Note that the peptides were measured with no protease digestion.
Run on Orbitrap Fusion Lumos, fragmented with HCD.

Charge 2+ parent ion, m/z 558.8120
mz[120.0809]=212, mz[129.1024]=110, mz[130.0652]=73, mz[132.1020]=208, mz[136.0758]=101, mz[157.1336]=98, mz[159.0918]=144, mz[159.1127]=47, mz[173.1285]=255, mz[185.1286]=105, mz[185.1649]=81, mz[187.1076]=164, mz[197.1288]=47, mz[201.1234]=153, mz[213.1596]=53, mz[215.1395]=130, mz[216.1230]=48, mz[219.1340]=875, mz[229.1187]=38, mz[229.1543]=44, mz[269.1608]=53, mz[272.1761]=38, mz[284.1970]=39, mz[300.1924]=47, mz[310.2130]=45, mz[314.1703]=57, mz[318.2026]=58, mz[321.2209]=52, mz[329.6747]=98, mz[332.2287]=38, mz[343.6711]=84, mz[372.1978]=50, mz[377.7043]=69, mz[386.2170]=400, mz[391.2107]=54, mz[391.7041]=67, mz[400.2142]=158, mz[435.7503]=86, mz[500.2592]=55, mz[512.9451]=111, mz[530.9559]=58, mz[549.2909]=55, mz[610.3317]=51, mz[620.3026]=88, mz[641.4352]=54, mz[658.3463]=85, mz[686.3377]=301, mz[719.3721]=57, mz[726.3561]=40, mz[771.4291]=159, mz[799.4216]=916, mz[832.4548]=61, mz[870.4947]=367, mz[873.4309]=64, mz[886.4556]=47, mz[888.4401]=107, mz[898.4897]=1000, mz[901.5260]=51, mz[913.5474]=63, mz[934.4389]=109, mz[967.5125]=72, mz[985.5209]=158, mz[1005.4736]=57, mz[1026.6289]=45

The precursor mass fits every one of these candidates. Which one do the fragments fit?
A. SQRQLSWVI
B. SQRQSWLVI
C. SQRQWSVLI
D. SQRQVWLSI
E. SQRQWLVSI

Final answer: E, SQRQWLVSI.

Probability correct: 99%
Fragment annotation:
132.1020 → y1
219.1340 → y2
318.2026 → y3
901.5260 → y7
372.1978 → b3
500.2592 → b4
686.3377 → b5
343.6711 → b5 2+
799.4216 → b6
400.2142 → b6 2+
898.4897 → b7
985.5209 → b8
201.1234 → y2-H2O
300.1924 → y3-H2O
391.2107 → b6-H2O 2+
391.7041 → b6-NH3 2+
967.5125 → b8-H2O
658.3463 → a5
771.4291 → a6
870.4947 → a7
159.1127 → internal-VS-CO
185.1649 → internal-LV-CO
187.1076 → internal-VS
213.1596 → internal-LV
159.0918 → imm. W